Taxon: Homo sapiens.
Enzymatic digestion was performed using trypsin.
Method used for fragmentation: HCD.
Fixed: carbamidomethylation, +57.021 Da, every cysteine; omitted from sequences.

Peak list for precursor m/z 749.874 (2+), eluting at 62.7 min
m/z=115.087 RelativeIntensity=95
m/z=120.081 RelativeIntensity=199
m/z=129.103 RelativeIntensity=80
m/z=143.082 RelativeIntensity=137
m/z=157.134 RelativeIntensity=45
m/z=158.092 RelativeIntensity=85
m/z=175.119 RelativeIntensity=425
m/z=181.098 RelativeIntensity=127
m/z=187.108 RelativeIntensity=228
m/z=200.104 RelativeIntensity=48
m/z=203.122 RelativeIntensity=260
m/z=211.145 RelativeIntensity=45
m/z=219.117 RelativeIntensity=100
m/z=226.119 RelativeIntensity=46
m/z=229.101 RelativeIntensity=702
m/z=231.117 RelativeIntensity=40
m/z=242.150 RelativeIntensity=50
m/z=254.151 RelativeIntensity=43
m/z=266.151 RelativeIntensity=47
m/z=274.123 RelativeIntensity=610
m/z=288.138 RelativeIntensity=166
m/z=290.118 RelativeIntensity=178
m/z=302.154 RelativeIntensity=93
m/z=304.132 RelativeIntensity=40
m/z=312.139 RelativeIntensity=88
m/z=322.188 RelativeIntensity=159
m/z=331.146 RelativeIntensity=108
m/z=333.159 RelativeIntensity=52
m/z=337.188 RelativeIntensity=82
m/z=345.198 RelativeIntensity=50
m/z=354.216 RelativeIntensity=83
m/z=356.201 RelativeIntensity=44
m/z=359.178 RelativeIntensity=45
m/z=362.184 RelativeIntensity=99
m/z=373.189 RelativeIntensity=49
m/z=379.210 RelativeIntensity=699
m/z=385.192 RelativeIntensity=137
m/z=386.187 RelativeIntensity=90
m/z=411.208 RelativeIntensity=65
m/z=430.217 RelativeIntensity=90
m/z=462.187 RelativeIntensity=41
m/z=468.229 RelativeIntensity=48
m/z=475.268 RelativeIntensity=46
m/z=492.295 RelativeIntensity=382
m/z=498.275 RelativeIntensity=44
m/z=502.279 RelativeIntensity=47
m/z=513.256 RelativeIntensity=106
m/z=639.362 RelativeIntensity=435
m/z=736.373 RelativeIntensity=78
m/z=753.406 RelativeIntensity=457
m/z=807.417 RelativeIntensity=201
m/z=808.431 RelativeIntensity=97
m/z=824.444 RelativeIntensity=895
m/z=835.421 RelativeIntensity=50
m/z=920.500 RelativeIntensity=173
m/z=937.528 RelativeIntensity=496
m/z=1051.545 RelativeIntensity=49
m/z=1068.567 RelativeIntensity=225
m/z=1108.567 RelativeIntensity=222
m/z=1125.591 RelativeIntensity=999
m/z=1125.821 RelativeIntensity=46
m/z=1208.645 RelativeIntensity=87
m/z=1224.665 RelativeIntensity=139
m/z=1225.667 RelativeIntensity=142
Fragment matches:
  115.087 a2
  120.081 imm(F)
  143.082 b2
  158.092 y1-NH3
  175.119 y1
  203.122 internal MV-CO
  231.117 internal MV
  274.123 b3
  288.138 internal MVG
  302.154 internal AMV
  322.188 y2
  333.159 internal ANF
  345.198 a4
  359.178 internal AMVG
  362.184 y3-NH3
  373.189 b4
  379.210 y3
  430.217 b5
  475.268 y4-NH3
  492.295 y4
  639.362 y5
  736.373 y6-NH3
  753.406 y6
  807.417 y7-NH3
  824.444 y7
  920.500 y8-NH3
  937.528 y8
  1051.545 y9-NH3
  1068.567 y9
  1108.567 y10-NH3
  1125.591 y10
  1224.665 y11
  1225.667 y11 13C
Proposed peptides:
1. AAMVGMLANFLGFR via the M+1 peak [0.90]
Elemental formula: C68H108N18O16S2
Monoisotopic mass: 1496.7632 Da
Cleavages seen: 12 of 13
Protein's organism: Homo sapiens
Neutral mass: 1497.733 Da (M+1 peak)
Order not shown by the fragments: none